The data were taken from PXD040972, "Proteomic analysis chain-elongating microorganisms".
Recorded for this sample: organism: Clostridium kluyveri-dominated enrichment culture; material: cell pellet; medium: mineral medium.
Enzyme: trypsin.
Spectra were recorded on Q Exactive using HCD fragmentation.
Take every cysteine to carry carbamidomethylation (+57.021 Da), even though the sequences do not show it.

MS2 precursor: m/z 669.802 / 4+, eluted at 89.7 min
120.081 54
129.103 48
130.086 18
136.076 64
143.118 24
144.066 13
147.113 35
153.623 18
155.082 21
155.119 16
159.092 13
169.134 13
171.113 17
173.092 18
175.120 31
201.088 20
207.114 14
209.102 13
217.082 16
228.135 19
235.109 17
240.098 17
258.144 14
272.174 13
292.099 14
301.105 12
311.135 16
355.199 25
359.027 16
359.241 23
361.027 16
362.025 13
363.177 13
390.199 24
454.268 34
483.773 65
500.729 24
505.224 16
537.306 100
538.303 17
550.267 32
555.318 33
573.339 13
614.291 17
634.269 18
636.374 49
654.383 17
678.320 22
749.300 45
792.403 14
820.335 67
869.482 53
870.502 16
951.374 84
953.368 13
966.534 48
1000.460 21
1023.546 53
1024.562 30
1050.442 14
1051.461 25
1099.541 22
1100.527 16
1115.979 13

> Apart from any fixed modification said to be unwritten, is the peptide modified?
No modifications to list.

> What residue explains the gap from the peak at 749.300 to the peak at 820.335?
Taking the difference yields 71.035, in agreement with alanine (A), residue mass 71.037.

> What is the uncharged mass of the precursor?
That works out to 2675.179 Da: (m/z − 1.00728) × 4.

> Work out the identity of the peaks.
y1 +K: 147.11
y3 +NE: 390.20
y4 +D: 505.22
y5 +E: 634.27
y6 +D: 749.30
y7 +A: 820.34
y8 +M: 951.37
y9 +V: 1050.44
b10(2+): 500.73
b11(2+) +V: 550.27
b12(2+) +Q: 614.29
b13(2+) +Q: 678.32
y1-H2O: 129.10
y1-NH3: 130.09
y2-H2O: 258.14
b3-H2O: 363.18
immonium F: 120.08

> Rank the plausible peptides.
DKHAFEGGSAVQQAEAVMADEDNEK (0.99)

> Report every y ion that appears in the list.
y1, y3, y4, y5, y6, y7, y8 and y9.